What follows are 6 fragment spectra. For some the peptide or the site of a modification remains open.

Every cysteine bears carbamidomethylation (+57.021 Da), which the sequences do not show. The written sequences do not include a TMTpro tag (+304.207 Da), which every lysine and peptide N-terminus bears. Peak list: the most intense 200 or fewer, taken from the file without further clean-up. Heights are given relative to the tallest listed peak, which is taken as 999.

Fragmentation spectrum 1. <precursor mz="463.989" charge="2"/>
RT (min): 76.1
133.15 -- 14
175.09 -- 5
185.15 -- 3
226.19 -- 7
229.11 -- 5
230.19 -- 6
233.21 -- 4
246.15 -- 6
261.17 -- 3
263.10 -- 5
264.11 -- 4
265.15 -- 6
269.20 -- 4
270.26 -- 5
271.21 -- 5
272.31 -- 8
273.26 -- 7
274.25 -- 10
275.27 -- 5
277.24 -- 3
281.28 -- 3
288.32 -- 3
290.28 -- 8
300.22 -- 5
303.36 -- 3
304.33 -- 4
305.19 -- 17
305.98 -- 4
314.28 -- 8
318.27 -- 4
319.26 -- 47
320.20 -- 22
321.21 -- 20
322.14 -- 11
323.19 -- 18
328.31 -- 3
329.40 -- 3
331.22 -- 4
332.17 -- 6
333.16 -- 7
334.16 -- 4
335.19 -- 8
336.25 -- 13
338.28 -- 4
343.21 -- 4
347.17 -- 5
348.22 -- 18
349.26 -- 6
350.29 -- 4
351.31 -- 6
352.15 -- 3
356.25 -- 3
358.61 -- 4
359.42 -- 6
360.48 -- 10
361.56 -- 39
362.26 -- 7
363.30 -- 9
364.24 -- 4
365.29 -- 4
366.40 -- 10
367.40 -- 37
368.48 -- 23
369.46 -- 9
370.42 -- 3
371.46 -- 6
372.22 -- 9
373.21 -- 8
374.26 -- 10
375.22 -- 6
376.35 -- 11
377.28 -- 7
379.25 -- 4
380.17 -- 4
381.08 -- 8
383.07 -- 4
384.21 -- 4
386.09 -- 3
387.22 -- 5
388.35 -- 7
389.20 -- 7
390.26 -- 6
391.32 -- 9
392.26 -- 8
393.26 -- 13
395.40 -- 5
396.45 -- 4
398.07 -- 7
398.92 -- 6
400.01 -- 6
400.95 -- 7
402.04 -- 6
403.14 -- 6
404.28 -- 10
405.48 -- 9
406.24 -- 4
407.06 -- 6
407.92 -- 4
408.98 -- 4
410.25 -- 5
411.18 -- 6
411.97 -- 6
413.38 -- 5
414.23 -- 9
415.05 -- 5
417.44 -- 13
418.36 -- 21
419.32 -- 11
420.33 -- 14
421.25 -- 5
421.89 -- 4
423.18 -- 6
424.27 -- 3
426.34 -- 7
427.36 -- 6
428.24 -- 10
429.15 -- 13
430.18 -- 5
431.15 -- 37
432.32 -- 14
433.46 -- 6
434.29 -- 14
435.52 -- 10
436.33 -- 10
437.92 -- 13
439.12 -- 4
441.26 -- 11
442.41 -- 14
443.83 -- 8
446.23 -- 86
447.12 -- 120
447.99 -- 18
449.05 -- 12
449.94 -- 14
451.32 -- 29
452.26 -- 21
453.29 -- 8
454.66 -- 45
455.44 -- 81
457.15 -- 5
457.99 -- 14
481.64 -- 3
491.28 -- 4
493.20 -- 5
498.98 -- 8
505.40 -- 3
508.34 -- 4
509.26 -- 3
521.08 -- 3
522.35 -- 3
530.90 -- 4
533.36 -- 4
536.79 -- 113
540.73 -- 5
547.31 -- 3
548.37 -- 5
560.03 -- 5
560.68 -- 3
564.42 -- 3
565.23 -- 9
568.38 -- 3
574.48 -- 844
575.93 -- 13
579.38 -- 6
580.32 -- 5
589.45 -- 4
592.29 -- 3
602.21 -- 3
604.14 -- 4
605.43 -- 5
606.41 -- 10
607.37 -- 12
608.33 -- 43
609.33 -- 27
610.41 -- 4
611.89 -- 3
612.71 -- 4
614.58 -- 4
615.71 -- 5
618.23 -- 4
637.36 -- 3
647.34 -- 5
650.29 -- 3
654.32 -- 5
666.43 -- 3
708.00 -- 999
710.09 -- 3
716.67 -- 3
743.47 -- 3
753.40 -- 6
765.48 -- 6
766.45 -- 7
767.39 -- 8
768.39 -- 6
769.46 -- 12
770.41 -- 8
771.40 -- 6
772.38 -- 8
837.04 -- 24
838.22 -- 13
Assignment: unknown
Neutral mass: 925.963 Da

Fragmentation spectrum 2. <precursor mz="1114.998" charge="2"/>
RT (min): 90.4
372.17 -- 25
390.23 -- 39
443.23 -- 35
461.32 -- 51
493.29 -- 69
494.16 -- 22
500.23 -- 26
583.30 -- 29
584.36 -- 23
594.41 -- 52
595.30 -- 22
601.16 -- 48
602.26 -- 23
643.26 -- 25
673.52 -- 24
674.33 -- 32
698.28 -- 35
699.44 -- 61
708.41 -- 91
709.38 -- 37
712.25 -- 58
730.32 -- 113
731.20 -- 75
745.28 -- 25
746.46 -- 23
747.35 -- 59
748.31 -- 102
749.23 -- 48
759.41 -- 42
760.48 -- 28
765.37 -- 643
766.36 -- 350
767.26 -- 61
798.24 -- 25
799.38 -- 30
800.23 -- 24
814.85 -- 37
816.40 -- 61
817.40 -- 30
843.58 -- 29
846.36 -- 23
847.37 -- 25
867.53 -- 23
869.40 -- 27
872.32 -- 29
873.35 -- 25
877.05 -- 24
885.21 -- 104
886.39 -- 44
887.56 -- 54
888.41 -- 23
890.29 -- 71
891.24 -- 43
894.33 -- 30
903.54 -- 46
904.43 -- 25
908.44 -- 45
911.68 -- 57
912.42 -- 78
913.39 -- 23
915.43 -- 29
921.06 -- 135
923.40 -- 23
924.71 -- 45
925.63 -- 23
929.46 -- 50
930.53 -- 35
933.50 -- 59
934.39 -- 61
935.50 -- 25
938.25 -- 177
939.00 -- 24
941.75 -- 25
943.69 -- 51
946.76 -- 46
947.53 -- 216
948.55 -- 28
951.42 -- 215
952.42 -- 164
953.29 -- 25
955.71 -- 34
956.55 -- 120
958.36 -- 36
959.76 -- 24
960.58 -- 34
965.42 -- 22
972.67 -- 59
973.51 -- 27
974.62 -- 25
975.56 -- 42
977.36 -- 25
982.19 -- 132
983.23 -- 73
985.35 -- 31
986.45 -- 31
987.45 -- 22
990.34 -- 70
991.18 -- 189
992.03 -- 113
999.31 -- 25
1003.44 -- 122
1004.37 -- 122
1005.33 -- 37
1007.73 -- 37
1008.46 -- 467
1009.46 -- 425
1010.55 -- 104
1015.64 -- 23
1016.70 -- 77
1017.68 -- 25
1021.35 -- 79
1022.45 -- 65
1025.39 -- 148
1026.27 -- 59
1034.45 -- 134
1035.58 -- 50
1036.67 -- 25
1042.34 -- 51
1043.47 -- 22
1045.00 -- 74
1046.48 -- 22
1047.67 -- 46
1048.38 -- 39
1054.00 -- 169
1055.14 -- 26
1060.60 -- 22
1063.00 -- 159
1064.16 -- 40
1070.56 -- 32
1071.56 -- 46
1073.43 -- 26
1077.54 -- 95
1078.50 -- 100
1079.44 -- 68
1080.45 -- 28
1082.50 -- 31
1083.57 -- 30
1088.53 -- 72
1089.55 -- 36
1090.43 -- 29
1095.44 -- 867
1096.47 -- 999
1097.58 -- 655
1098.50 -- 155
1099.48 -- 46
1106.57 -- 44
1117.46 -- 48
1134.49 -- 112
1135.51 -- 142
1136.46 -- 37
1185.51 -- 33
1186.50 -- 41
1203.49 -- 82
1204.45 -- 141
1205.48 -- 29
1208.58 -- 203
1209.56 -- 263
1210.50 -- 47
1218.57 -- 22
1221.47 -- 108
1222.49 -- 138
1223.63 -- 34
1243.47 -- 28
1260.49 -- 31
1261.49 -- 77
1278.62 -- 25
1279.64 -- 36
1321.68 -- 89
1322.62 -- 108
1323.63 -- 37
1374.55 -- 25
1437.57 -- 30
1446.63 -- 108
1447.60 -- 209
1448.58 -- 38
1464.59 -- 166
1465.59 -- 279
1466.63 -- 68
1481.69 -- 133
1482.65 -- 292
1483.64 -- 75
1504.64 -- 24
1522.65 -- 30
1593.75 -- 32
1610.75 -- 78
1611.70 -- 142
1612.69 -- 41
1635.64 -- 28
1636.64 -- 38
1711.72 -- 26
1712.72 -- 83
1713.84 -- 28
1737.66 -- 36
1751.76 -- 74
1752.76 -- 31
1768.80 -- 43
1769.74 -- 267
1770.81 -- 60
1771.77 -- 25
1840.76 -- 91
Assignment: unidentified
Neutral mass: 2227.981 Da

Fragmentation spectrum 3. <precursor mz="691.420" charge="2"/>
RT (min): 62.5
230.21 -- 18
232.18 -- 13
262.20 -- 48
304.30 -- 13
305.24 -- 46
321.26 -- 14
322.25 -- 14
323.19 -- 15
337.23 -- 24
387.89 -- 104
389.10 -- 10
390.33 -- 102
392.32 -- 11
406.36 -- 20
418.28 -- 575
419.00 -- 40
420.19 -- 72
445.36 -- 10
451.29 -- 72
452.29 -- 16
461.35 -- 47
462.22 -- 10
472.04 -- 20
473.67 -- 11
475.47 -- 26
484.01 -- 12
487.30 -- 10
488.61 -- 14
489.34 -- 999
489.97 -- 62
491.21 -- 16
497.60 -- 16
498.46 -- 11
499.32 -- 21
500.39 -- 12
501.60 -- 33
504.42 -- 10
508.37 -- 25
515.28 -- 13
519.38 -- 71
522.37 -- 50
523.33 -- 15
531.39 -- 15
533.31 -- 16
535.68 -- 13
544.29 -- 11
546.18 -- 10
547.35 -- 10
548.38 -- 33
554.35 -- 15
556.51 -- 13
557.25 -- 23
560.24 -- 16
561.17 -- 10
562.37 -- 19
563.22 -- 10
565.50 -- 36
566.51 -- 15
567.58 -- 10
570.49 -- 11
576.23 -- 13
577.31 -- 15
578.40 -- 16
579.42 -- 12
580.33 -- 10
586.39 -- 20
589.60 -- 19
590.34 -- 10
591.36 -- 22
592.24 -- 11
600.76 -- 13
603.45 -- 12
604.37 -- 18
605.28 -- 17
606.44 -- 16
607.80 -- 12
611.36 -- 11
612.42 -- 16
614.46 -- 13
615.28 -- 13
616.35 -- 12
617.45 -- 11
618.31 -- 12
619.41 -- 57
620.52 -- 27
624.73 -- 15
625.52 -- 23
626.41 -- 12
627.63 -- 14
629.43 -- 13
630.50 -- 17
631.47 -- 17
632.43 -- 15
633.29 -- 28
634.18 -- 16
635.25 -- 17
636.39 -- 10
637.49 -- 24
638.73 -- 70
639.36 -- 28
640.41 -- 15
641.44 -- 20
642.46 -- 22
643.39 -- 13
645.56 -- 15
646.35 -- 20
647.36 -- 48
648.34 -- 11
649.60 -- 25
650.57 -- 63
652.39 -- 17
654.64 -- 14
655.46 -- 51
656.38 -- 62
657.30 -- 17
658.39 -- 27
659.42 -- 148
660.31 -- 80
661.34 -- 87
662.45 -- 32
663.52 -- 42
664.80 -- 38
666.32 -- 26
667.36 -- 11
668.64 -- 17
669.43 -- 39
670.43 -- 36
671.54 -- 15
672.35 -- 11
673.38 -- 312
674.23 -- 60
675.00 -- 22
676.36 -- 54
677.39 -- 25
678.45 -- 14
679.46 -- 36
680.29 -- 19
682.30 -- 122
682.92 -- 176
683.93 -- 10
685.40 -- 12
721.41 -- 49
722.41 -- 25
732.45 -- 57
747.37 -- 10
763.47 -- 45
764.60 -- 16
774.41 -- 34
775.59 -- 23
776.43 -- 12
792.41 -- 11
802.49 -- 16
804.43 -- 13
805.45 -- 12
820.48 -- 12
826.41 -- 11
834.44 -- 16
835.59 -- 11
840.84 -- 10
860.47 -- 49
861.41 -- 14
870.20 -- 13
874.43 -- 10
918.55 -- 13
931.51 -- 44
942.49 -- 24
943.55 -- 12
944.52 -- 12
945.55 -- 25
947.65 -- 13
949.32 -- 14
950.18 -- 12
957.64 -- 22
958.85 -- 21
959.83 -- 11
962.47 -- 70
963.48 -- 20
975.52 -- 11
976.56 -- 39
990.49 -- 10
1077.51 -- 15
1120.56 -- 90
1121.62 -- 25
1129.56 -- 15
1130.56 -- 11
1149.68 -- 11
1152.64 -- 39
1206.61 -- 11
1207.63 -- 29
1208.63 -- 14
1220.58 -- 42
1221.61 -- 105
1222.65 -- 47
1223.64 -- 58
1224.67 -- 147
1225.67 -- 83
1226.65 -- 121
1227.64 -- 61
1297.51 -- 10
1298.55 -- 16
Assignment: DQALQAK
Match confidence: highly likely, 85%
Other candidates: something unlisted (less likely, 15%)
Formula: C48[13C]14H106N12[15N]4O18
Intensity explained: 12%
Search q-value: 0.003
Neutral mass: 1380.825 Da
Explained peaks: 420.19 [b(1)], 451.29 [y(1)], 452.29 [y(1) iso1], 522.37 [y(2)], 523.33 [y(2) iso1], 548.38 [b(2)], 591.36 [a(3)], 619.41 [b(3)], 620.52 [b(3) iso1], 650.57 [y(3)], 682.30 [precursor-H2O++], 732.45 [b(4)], 763.47 [y(4)], 764.60 [y(4) iso1], 860.47 [b(5)], 861.41 [b(5) iso1], 931.51 [b(6)], 945.55 [y(6)-NH3], 962.47 [y(6)], 963.48 [y(6) iso1]

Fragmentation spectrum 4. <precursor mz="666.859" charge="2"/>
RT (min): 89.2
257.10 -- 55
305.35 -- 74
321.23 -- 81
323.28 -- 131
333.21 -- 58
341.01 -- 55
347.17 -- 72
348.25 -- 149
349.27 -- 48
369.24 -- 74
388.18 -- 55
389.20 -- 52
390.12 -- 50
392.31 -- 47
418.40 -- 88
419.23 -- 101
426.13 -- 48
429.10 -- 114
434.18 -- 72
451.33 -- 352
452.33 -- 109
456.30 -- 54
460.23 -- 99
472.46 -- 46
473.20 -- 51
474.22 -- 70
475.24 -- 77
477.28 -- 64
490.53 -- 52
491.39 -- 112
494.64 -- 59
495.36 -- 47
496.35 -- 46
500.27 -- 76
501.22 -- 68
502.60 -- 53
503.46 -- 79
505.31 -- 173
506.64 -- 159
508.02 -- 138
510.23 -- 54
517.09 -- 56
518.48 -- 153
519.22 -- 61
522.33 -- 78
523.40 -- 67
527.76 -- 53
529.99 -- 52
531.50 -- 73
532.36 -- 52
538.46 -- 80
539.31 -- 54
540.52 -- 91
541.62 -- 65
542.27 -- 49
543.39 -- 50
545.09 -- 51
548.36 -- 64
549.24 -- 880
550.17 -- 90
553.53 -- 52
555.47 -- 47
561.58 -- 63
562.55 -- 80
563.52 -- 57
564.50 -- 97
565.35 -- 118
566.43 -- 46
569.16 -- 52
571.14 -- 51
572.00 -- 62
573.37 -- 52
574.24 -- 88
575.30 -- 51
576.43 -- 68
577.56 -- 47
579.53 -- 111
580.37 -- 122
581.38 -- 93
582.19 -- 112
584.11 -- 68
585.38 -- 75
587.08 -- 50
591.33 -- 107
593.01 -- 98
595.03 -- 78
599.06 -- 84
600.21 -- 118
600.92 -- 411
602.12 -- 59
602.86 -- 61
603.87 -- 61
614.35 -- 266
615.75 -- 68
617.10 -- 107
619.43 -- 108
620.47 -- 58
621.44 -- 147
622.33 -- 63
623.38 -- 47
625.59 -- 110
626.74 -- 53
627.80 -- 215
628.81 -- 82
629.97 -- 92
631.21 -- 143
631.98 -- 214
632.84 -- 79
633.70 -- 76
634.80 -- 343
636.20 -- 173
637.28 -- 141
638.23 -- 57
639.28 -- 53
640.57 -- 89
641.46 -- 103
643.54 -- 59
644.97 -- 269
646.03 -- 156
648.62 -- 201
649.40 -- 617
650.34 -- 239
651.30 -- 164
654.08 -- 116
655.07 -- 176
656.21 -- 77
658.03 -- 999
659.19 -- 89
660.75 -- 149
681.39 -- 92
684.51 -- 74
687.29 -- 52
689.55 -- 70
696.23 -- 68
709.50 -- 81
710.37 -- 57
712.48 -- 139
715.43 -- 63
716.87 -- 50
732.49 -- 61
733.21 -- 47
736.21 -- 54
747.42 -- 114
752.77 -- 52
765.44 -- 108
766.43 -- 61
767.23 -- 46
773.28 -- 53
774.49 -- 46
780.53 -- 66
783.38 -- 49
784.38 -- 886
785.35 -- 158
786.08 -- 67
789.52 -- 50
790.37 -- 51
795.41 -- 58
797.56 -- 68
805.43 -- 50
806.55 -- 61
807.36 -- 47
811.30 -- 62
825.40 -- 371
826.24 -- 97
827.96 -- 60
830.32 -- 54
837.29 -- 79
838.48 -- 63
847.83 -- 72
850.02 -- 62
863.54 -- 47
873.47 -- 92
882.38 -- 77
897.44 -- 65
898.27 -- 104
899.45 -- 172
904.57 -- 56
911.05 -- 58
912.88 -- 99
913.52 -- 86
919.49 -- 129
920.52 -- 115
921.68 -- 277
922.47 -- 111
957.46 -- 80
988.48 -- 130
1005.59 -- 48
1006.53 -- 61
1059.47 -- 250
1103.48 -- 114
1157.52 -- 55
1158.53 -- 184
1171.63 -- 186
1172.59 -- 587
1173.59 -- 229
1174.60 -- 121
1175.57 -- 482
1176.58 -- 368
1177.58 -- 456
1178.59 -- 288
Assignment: EDYLYAVR
Match confidence: highly likely, 95%
Formula: C55[13C]7H94N12[15N]2O18
Intensity explained: 20%
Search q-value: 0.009
Neutral mass: 1331.703 Da
Explained peaks: 257.10 [y(2)-NH3], 434.18 [b(1)], 549.24 [b(2)], 550.17 [b(2) iso1], 621.44 [y(5)], 622.33 [y(5) iso1], 658.03 [precursor-H2O++], 784.38 [y(6)], 785.35 [y(6) iso1], 825.40 [b(4)], 826.24 [b(4) iso1], 882.38 [y(7)-NH3], 899.45 [y(7)], 988.48 [b(5)], 1059.47 [b(6)], 1158.53 [b(7)]

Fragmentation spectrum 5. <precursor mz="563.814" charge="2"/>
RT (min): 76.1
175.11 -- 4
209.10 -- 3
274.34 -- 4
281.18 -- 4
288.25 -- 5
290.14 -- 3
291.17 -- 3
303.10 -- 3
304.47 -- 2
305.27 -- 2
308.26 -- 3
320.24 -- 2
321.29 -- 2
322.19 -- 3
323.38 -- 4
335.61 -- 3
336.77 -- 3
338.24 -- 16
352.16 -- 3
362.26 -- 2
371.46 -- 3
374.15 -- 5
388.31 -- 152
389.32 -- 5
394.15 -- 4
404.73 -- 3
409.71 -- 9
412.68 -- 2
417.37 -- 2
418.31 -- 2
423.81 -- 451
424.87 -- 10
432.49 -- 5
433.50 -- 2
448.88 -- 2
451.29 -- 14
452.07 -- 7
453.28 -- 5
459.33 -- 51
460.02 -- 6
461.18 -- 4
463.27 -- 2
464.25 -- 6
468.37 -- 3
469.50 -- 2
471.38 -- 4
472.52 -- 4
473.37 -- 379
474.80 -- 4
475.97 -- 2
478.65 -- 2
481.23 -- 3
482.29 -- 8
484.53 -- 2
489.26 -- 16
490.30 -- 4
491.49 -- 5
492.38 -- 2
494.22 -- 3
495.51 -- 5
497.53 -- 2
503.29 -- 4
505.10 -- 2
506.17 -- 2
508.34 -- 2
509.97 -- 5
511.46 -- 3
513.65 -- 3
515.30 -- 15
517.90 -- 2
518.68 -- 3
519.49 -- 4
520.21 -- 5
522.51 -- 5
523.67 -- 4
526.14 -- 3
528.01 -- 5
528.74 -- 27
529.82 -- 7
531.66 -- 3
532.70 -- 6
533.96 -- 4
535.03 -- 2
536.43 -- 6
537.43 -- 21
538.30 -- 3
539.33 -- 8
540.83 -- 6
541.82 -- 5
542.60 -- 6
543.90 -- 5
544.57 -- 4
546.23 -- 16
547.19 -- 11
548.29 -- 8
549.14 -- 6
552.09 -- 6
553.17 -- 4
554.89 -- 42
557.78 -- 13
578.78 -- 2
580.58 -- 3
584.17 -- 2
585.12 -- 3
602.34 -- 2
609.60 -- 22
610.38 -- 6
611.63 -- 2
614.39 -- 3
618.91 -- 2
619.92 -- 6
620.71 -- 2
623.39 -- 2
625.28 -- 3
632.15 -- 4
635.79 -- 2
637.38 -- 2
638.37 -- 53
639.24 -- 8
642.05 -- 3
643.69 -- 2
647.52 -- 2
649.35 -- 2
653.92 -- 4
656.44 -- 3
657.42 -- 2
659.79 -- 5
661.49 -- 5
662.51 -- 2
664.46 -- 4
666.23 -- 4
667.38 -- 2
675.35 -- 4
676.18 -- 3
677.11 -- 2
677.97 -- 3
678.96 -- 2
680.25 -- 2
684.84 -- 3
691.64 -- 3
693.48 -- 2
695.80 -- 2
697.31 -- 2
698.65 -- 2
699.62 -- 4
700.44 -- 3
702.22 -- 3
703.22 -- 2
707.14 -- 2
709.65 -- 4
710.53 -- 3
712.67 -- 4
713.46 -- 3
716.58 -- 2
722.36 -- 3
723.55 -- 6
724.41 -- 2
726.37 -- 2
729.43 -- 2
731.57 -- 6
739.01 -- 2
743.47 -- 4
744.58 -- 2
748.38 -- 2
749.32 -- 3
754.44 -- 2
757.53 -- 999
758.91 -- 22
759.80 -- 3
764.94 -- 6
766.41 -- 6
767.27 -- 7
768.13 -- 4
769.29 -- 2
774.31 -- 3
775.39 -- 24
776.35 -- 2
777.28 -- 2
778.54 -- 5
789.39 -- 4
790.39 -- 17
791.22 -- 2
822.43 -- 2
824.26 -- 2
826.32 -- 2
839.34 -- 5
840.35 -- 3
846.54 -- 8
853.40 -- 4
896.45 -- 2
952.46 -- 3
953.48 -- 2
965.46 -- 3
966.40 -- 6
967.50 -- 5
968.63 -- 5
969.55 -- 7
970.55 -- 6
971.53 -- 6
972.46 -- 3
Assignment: unassigned
Neutral mass: 1125.613 Da

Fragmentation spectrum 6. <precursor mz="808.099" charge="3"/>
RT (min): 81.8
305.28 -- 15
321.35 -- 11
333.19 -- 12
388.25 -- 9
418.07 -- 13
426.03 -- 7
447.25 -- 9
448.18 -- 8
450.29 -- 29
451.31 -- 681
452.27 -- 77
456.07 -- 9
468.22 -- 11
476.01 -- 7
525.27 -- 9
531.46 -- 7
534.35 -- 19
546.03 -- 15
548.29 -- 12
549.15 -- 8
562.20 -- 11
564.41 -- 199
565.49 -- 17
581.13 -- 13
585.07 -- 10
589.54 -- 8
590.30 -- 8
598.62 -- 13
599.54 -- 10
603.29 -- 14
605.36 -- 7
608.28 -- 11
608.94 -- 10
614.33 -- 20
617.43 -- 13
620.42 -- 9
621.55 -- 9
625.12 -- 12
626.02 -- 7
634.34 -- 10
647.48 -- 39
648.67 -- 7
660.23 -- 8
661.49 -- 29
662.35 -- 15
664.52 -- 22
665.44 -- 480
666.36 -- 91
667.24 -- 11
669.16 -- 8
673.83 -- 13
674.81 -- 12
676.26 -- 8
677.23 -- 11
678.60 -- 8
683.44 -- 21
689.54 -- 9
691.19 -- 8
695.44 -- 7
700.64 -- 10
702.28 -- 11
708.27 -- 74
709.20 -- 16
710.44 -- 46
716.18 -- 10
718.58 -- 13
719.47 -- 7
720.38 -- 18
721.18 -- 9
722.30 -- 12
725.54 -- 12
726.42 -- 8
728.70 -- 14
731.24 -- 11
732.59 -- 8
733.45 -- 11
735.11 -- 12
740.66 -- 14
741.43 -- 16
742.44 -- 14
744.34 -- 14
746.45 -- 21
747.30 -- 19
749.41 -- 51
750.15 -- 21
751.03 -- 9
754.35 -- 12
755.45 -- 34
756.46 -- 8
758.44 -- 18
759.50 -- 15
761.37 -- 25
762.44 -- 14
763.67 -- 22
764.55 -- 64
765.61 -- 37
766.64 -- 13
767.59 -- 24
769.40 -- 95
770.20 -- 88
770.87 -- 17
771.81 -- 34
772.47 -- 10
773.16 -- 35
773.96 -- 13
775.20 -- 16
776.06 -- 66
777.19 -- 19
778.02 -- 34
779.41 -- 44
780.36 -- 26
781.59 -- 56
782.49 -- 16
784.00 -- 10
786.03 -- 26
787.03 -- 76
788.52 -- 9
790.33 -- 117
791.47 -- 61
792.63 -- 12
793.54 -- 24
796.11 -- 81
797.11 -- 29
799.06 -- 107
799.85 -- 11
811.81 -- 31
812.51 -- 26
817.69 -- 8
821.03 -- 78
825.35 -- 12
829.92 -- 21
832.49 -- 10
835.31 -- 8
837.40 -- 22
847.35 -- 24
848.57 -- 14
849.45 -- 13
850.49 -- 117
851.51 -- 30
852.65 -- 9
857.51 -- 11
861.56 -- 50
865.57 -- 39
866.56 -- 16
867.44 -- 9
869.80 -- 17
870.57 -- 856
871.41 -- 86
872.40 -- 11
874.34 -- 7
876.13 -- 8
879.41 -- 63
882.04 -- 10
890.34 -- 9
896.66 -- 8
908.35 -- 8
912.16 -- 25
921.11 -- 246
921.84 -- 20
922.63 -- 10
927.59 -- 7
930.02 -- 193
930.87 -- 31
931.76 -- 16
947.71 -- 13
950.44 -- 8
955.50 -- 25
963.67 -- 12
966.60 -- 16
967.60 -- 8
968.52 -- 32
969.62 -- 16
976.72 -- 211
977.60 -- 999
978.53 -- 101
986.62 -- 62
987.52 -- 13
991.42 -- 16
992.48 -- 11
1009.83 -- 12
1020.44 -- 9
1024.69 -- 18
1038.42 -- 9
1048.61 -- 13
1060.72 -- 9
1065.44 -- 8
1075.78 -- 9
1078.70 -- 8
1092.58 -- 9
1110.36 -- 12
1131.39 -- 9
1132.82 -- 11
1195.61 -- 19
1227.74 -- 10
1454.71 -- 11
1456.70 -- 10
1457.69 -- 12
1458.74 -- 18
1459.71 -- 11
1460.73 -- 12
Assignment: no confident match
Neutral mass: 2421.275 Da

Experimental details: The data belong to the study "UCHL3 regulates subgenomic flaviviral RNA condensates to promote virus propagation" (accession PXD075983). The sample derives from Homo sapiens. Experimental condition: strain: HEK293; material: streptavidin pulldown of cell lysate; extract: biotinylated proteins (BASU proximity labelling, streptavidin enrichment); mixed conditions: ZIKV sfRNA-BoxB or control RNA motif, Zika virus or mock infection. Peptides were produced with trypsin as the protease. MS2 spectra: CID, acquired on Q Exactive HF. Low-resolution MS/MS; allow 0.5 m/z on fragment masses.